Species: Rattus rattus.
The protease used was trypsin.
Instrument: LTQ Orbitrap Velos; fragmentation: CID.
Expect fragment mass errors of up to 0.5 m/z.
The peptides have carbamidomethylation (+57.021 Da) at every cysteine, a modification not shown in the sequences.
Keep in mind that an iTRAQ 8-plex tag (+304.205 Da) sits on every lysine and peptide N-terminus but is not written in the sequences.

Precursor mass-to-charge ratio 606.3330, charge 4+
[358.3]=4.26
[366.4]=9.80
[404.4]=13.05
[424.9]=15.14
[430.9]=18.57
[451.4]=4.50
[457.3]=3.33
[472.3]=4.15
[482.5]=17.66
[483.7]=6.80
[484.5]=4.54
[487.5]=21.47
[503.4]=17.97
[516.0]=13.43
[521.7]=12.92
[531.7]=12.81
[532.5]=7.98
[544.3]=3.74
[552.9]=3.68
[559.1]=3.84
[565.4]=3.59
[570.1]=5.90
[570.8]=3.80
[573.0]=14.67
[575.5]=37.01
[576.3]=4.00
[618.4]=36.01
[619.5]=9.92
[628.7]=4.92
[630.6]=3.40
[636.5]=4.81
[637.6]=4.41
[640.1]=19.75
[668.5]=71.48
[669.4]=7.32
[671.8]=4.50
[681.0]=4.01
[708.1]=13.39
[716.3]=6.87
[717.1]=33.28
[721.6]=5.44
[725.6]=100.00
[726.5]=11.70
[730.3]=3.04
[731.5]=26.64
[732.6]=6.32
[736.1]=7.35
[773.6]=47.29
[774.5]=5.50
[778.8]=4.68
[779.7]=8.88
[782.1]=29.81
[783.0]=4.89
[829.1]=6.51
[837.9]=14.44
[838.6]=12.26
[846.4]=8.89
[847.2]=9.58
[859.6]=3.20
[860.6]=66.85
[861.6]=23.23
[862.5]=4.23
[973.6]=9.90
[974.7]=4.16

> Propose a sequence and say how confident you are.
1. VVDIEINGESVDLHM(ox)K (prob. 99%)

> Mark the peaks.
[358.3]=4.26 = ?
[366.4]=9.80 = b4^2
[404.4]=13.05 = b1
[424.9]=15.14 = y4^2
[430.9]=18.57 = ?
[451.4]=4.50 = y1
[457.3]=3.33 = ?
[472.3]=4.15 = ?
[482.5]=17.66 = y5^2
[483.7]=6.80 = ?
[484.5]=4.54 = ?
[487.5]=21.47 = ?
[503.4]=17.97 = b2
[516.0]=13.43 = ?
[521.7]=12.92 = y11^3
[531.7]=12.81 = ?
[532.5]=7.98 = ?
[544.3]=3.74 = ?
[552.9]=3.68 = ?
[559.1]=3.84 = ?
[565.4]=3.59 = ?
[570.1]=5.90 = ?
[570.8]=3.80 = ?
[573.0]=14.67 = b8^2
[575.5]=37.01 = y7^2
[576.3]=4.00 = ?
[618.4]=36.01 = b3
[619.5]=9.92 = b3+i
[628.7]=4.92 = ?
[630.6]=3.40 = ?
[636.5]=4.81 = ?
[637.6]=4.41 = ?
[640.1]=19.75 = y8^2
[668.5]=71.48 = y9^2
[669.4]=7.32 = ?
[671.8]=4.50 = ?
[681.0]=4.01 = b10^2
[708.1]=13.39 = ?
[716.3]=6.87 = ?
[717.1]=33.28 = ?
[721.6]=5.44 = ?
[725.6]=100.00 = y10^2
[726.5]=11.70 = ?
[730.3]=3.04 = ?
[731.5]=26.64 = b4
[732.6]=6.32 = b4+i
[736.1]=7.35 = ?
[773.6]=47.29 = ?
[774.5]=5.50 = ?
[778.8]=4.68 = ?
[779.7]=8.88 = ?
[782.1]=29.81 = y11^2
[783.0]=4.89 = ?
[829.1]=6.51 = ?
[837.9]=14.44 = ?
[838.6]=12.26 = ?
[846.4]=8.89 = y12^2
[847.2]=9.58 = ?
[859.6]=3.20 = ?
[860.6]=66.85 = b5
[861.6]=23.23 = b5+i
[862.5]=4.23 = ?
[973.6]=9.90 = b6
[974.7]=4.16 = b6+i

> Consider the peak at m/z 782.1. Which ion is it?
The ion y11^2 accounts for m/z 782.1: the last 11 residues (INGESVDLHMK), charge 2+.

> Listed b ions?
b1, b2, b3, b4, b5, b6, b8 and b10.

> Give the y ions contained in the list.
y1, y4, y5, y7, y8, y9, y10, y11 and y12.

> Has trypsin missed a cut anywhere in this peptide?
Missed cleavages: none.